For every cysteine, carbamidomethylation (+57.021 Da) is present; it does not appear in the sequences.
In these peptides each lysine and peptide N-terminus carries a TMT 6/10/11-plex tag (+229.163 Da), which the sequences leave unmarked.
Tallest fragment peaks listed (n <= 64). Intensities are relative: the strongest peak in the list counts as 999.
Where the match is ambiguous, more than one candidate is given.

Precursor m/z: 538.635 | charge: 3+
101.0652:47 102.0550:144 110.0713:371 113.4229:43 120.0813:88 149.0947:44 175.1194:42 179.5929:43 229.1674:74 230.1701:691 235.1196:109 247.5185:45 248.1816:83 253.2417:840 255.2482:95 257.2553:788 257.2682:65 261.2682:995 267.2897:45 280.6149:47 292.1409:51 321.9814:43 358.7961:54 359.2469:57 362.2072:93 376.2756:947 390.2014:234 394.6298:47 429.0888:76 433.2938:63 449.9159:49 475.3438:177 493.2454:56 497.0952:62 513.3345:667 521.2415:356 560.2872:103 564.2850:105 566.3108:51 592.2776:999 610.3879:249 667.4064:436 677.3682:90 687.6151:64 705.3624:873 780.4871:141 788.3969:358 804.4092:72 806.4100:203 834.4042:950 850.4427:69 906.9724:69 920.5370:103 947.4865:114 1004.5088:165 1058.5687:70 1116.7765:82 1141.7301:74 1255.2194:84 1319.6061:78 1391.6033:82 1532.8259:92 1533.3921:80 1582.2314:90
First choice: CMALELGPHK [confident, 99%]
Modifications: only the fixed ones; Chemical formula: C65[13C]8H122N16[15N]2O18S2; Calculated monoisotopic mass: 1612.8835 Da; Matched intensity: 59%; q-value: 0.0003
Identified fragments: {"y1 +K": 376.2756, "y2 +H": 513.3345, "y3 +P": 610.3879, "y4 +G": 667.4064, "y5 +L": 780.4871, "b1 +C": 390.2014, "b2 +M": 521.2415, "b3 +A": 592.2776, "b4 +L": 705.3624, "b5 +E": 834.4042, "b6 +L": 947.4865, "b7 +G": 1004.5088, "y1-NH3": 359.2469, "a1": 362.2072, "a2": 493.2454, "a3": 564.2850, "a4": 677.3682, "a5": 806.4100, "internal PH": 235.1196, "internal GPH": 292.1409, "imm. E": 102.0550, "imm. H": 110.0713, "cleaved tag": 230.1701}

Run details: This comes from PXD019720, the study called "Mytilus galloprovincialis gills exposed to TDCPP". Biological source: Mytilus galloprovincialis. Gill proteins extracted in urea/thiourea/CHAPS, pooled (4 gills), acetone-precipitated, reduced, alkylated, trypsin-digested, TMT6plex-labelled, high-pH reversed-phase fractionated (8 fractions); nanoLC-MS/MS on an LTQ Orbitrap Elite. Experimental condition: run type: fraction series; material: gills; mixed conditions: control, solvent control (acetone) and TDCPP 10 µg/L at 7 and 28 days; extract: high pH reversed-phase peptide fraction; fraction: fraction 6. Proteins were subjected to digestion with trypsin. Acquired on LTQ Orbitrap Elite.